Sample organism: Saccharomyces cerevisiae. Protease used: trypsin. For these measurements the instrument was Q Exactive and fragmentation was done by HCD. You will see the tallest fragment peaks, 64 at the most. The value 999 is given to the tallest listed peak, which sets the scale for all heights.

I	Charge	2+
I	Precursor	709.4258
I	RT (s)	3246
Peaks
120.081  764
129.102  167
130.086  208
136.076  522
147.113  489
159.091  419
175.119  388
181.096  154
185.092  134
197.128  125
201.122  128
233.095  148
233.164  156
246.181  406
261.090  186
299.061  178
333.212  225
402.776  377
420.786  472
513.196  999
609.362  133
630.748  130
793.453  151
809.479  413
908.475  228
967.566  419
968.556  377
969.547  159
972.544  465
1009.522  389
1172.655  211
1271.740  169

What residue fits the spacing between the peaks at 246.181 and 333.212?
A residue mass of 87.032, that of serine (S), matches the observed gap of 87.031.

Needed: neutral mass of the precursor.
With 1.00728 as the proton mass, (m/z − 1.00728) × 2 = 1416.837 Da.

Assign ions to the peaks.
  147.113 y1 +K
  246.181 y2 +V
  333.212 y3 +S
  609.362 b5
  809.479 b7 +SL
  972.544 b8 +Y
  1172.655 b10 +LS
  1271.740 b11 +V
  129.102 y1-H2O
  130.086 y1-NH3
  136.076 Y immonium

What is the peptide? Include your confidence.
{"RIPLESLYLSVK": "confident"}